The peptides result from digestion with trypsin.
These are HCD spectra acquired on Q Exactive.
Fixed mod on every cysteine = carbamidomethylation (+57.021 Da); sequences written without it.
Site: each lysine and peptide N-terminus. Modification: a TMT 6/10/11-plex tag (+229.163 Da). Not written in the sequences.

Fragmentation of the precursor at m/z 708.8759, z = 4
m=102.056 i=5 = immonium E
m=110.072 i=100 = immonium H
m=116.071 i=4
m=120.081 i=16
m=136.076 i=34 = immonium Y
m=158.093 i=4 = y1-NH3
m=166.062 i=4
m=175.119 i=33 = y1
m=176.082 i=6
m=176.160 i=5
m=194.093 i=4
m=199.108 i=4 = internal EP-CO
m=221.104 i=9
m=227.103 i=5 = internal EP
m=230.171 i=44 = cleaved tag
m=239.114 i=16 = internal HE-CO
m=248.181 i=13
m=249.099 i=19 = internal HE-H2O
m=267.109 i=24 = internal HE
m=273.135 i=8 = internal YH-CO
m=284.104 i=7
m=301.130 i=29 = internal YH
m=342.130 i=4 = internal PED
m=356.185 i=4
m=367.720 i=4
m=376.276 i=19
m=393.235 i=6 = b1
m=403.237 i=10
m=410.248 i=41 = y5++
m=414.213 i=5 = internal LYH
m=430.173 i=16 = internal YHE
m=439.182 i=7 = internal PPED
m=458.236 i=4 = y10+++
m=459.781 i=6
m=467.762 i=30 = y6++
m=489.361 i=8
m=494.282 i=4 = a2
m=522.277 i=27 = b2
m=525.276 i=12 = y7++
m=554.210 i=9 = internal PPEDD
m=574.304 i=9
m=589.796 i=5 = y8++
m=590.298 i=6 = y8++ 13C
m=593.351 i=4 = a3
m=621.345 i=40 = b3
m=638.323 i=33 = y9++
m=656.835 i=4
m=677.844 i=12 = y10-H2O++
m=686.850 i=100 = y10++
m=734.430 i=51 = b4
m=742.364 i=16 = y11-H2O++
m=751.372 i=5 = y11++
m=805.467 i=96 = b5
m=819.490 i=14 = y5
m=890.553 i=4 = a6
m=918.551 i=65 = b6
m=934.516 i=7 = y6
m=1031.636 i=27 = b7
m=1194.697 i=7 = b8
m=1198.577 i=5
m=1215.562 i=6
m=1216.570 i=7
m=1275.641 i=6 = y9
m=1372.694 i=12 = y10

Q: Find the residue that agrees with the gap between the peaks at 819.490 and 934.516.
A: That is a gap of 115.026, so it matches aspartate (D) (residue mass 115.027).

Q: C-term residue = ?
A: It is arginine (R).

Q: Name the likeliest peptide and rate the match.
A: YEVLALLYHEPPEDDKASQ[Deamidated]R
Match confidence: high, 95%

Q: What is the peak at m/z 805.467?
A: The signal at m/z 805.467 corresponds to b5, namely the first 5 residues (YEVLA), charge 1+.